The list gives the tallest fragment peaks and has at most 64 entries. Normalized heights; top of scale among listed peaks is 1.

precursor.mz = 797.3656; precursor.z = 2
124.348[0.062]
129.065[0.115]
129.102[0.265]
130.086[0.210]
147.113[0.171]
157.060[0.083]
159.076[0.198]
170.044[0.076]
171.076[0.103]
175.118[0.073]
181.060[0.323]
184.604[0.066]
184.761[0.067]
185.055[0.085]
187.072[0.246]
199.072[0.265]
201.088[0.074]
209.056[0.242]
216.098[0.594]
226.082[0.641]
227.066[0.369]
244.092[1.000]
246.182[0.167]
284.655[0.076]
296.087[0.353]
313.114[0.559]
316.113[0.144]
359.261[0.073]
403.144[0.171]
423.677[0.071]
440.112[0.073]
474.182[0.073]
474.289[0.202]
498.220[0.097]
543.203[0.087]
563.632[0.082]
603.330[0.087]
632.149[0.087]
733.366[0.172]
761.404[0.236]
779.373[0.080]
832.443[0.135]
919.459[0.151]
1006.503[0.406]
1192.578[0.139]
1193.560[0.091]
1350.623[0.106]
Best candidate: NESAGESSASAEDIVK (firm, 99%)
Modified residues: none
Chemical formula: C63H104N18O30
Error: +0.0 ppm
Share of listed intensity explained: 70%
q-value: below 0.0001
Measured neutral mass: 1592.717 Da
Order not fixed by the main ion series: N1-E2, S3-A4, G5-E6, S10-A11
Peaks accounted for:
- y1, 147.113
- y2, 246.182
- y3, 359.261
- y4, 474.289
- y5, 603.330
- y7, 761.404
- y8, 832.443
- y9, 919.459
- y10, 1006.503
- y12, 1192.578
- y14, 1350.623
- b2, 244.092
- y1-H2O, 129.102
- y1-NH3, 130.086
- b2-H2O, 226.082
- b2-NH3, 227.066
- b3-H2O, 313.114
- a2, 216.098
- int. AG, 129.065
- int. SA, 159.076
- int. GE, 187.072
- int. AE, 201.088
- int. AED, 316.113
- int. SAED, 403.144

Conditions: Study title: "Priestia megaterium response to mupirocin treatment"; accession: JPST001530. Species sampled: Priestia megaterium NBRC 15308 = ATCC 14581. Sample conditions: strain: NBRC 15308 (ATCC 14581). Protease: trypsin. Mass spectrometer: Q Exactive.